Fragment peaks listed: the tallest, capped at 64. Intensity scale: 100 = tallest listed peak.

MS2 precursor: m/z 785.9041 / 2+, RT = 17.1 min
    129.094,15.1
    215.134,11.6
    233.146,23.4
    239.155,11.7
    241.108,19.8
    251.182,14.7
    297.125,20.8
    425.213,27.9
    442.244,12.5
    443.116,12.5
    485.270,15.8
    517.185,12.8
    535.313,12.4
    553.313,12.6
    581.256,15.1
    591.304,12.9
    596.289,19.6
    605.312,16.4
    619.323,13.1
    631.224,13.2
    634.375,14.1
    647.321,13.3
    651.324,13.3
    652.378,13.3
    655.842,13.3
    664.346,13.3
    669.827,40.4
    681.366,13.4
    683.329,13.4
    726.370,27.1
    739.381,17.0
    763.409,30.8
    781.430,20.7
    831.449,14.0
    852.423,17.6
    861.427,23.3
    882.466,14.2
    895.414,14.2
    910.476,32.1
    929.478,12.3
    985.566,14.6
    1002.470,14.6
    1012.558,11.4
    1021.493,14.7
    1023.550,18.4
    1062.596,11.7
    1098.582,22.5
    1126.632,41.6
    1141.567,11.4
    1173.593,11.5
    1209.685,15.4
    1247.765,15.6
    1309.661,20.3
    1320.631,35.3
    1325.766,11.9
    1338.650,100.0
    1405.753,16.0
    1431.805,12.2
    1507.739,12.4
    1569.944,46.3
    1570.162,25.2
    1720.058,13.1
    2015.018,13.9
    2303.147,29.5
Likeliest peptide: (pyro)-QGQKKVEELEGEIT [99%]
PTMs: cyclisation to pyroglutamate on the N-terminus
Molecular formula: C67H111N17O26
Calculated monoisotopic mass: 1569.7886 Da
Precursor error: +3.2 ppm
Backbone bonds with an ion: 10 of 13
Source protein: Bone marrow stromal antigen 2 (BST2, Q10589)
Position in protein: 108-121
Precursor neutral mass: 1569.794 Da
Order not fixed by the main ion series: Q1-Q3, E10-G11
Marked peaks: 233.15: y2 | 297.13: b3 | 425.21: b4 | 553.31: b5 | 605.31: b11^2 | 634.38: b6-H2O | 652.38: b6 | 669.83: b12^2 | 726.37: b13^2 | 763.41: b7-H2O | 781.43: b7 | 882.47: a8 | 910.48: b8 | 1023.55: b9 | 1320.63: b12-H2O | 1338.65: b12

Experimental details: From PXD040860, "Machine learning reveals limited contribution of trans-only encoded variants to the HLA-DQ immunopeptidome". The sample was obtained from Homo sapiens. Sample conditions: run type: fraction series; strain: IHW09023; material: HLA-homozygous B lymphoblastoid cells; medium: RPMI with 15% fetal bovine serum and sodium pyruvate; extract: HLA-DQ-bound peptides (SPVL3 antibody affinity eluate); fraction: RP-HPLC fraction 21. No protease was used to prepare these peptides. The spectra were recorded on TripleTOF 5600.